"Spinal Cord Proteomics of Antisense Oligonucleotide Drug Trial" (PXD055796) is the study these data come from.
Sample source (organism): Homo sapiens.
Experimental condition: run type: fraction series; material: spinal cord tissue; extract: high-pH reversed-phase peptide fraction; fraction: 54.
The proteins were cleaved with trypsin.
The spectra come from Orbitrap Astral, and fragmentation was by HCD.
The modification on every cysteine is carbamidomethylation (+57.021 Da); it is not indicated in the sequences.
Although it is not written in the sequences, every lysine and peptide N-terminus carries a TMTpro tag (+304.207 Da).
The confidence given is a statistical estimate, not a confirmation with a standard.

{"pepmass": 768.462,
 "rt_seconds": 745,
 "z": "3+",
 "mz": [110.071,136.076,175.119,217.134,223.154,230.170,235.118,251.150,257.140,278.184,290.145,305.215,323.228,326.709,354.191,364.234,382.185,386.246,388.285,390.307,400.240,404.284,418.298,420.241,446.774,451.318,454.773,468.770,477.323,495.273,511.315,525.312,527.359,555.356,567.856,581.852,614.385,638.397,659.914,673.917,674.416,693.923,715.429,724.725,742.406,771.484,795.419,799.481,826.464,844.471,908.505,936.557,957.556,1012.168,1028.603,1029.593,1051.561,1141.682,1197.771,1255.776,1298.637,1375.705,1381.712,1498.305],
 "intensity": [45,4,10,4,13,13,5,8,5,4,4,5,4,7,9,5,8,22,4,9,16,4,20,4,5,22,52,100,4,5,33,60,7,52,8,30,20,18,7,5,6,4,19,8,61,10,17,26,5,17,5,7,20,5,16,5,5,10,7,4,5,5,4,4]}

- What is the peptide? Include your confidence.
  IHPFHILIALETYK (confidence 99%)

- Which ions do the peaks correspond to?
  y1+ (451.32), y2+ (614.39), y3+ (715.43), y4+ (844.47), y5+ (957.56), y6+ (1028.60), y7+ (1141.68), b1+ (418.30), b2+ (555.36), b2++ (278.18), b3++ (326.71), b4+ (799.48), b4++ (400.24), b5++ (468.77), b6++ (525.31), b7++ (581.85), b8++ (638.40), b9++ (673.92), y4-H2O+ (826.46), a1+ (390.31), a2+ (527.36), a4+ (771.48), int. HI-CO (223.15), int. HP (235.12), int. HI (251.15), int. HIL (364.23), int. HPF (382.19), int. PFHI (495.27), H immonium (110.07), Y immonium (136.08), intact tag (305.22), b9++ isotope (674.42)

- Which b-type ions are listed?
  b1, b2, b3, b4, b5, b6, b7, b8 and b9.